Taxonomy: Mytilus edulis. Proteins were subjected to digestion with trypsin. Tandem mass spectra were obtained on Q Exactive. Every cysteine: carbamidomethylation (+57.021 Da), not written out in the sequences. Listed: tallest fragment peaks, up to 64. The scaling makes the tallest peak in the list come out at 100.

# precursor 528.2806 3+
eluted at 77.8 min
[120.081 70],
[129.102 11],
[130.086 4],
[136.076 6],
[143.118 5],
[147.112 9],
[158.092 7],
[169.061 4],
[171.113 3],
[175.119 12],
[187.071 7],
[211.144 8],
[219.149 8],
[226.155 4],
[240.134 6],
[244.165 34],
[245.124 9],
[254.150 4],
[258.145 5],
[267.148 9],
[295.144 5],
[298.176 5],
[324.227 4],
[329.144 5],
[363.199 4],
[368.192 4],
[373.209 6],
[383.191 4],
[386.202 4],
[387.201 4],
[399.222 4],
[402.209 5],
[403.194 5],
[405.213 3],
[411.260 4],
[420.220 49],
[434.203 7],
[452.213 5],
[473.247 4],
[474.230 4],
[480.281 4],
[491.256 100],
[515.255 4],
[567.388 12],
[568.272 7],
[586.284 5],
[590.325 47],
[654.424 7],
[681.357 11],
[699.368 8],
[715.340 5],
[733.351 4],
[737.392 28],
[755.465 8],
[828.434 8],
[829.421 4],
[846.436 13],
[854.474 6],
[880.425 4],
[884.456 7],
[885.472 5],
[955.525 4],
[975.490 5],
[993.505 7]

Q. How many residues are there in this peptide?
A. It has 14 residues.

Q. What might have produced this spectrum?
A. EKQEAIFFVAGTSR, very strong

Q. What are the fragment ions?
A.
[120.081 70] Imm-F,
[129.102 11] ?,
[130.086 4] ?,
[136.076 6] ?,
[143.118 5] int. VA-CO,
[147.112 9] ?,
[158.092 7] y1-NH3,
[169.061 4] ?,
[171.113 3] int. VA,
[175.119 12] y1,
[187.071 7] ?,
[211.144 8] ?,
[219.149 8] ?,
[226.155 4] ?,
[240.134 6] b2-H2O,
[244.165 34] ?,
[245.124 9] y2-NH3,
[254.150 4] ?,
[258.145 5] b2,
[267.148 9] int. FF-CO,
[295.144 5] int. FF,
[298.176 5] ?,
[324.227 4] ?,
[329.144 5] int. QEA,
[363.199 4] y3,
[368.192 4] b3-H2O,
[373.209 6] ?,
[383.191 4] ?,
[386.202 4] b3,
[387.201 4] ?,
[399.222 4] ?,
[402.209 5] y4-H2O,
[403.194 5] y4-NH3,
[405.213 3] ?,
[411.260 4] ?,
[420.220 49] y4,
[434.203 7] ?,
[452.213 5] ?,
[473.247 4] y5-H2O,
[474.230 4] y5-NH3,
[480.281 4] ?,
[491.256 100] y5,
[515.255 4] ?,
[567.388 12] ?,
[568.272 7] b5-H2O,
[586.284 5] b5,
[590.325 47] y6,
[654.424 7] ?,
[681.357 11] b6-H2O,
[699.368 8] b6,
[715.340 5] ?,
[733.351 4] ?,
[737.392 28] y7,
[755.465 8] ?,
[828.434 8] ?,
[829.421 4] ?,
[846.436 13] b7,
[854.474 6] ?,
[880.425 4] ?,
[884.456 7] y8,
[885.472 5] ?,
[955.525 4] ?,
[975.490 5] b8-H2O,
[993.505 7] b8

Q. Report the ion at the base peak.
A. The m/z 491.256 peak is y5, meaning the last 5 residues (AGTSR), charge 1+.

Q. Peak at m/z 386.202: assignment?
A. The peak at m/z 386.202 is b3: the first 3 residues (EKQ), charge 1+.

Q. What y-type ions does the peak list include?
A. y1, y3, y4, y5, y6, y7 and y8.

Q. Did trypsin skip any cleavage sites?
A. The missed-cleavage count is 1, with no cut after K2.